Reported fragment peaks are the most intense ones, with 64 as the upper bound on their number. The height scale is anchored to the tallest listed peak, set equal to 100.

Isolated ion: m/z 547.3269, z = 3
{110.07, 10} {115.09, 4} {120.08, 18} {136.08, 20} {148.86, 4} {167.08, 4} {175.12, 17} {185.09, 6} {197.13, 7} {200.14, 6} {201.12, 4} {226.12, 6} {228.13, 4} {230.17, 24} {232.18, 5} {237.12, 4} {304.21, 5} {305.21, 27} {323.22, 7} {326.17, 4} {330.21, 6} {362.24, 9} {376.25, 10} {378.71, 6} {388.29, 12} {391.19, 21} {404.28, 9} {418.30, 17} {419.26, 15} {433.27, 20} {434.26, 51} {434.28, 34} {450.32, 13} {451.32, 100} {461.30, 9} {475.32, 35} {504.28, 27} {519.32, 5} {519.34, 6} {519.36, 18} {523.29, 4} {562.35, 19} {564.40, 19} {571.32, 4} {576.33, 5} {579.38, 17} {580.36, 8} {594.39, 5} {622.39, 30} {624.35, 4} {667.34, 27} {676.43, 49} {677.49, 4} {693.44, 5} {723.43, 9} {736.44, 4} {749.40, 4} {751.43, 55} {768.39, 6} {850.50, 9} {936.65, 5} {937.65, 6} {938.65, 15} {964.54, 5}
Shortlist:
1) [TMTpro]-GLFEVNPQK[TMTpro] | confident, 99%
PTMs: a TMTpro tag on the N-terminus and a TMTpro tag on K9; Calculated monoisotopic mass: 1638.9590 Da; Precursor mass error: -0.1 ppm; Bond coverage: 8 of 8; Protein's organism: Mus musculus
Explained peaks:
451.32	y1
751.43	b4
676.43	y3
475.32	b2
622.39	b3
305.21	tag ion
562.35	y2-17
120.08	imm(F)
579.38	y2
723.43	a4
850.50	b5
362.24	b1
330.21	y3-17^2
594.39	a3
964.54	b6

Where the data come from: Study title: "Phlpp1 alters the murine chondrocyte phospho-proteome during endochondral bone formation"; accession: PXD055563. Taxon: Mus musculus. Proteins were proteolysed with trypsin. Instrument: Orbitrap Fusion Lumos.